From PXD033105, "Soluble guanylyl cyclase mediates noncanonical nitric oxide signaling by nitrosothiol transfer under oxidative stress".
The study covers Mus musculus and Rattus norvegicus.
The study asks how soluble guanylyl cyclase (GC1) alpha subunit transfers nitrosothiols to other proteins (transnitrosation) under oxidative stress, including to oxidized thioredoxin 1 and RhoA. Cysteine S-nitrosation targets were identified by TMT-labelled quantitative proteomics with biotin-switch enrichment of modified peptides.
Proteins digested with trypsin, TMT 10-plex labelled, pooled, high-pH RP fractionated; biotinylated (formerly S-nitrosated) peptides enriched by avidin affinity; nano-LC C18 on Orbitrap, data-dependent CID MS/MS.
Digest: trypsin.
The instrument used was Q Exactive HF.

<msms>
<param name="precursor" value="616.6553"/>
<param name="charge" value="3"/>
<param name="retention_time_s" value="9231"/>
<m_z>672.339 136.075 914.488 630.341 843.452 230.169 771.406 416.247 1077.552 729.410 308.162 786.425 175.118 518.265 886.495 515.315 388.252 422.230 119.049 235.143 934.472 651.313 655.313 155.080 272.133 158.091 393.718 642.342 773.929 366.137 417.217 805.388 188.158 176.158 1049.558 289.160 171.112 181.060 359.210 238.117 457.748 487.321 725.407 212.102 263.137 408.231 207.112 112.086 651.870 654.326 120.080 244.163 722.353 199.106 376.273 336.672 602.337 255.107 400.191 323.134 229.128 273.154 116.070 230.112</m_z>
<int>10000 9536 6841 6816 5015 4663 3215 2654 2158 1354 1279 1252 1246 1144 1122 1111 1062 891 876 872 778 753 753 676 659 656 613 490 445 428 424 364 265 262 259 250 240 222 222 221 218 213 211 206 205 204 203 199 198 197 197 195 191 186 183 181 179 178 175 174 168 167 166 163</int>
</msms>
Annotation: 175.118 -> y1 +R; 289.160 -> y2 +N; 417.217 -> y3 +Q; 518.265 -> y4 +T; 308.162 -> y5^2+ +P; 672.339 -> y6 +G; 336.672 -> y6^2+; 771.406 -> y7 +V; 934.472 -> y8 +Y; 416.247 -> b1 +[TMT6plex]-W; 515.315 -> b2 +V; 630.341 -> b3 +D; 729.410 -> b4 +V; 786.425 -> b5 +G; 843.452 -> b6 +G; 914.488 -> b7 +A; 1077.552 -> b8 +Y; 158.091 -> y1-NH3; 272.133 -> y2-NH3; 400.191 -> y3-NH3; 654.326 -> y6-H2O; 655.313 -> y6-NH3; 388.252 -> a1; 487.321 -> a2; 886.495 -> a7; 1049.558 -> a8; 155.080 -> int GP; 171.112 -> int PT-CO; 199.106 -> int PT; 212.102 -> int TQ-H2O; 230.112 -> int TQ; 235.143 -> int YV-CO; 263.137 -> int YV; 112.086 -> imm(R-NH3); 136.075 -> imm(Y); 230.169 -> intact tag
Match: [TMT6plex]-WVDVGGAYVGPTQNR 99%
Modifications: a TMT 6/10/11-plex tag on the N-terminus
Calculated mass: 1846.9529 Da
Precursor mass error: -4.8 ppm
Bonds covered: 14 of 14
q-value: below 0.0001
Measured neutral mass: 1846.944 Da
Order taken from the database: none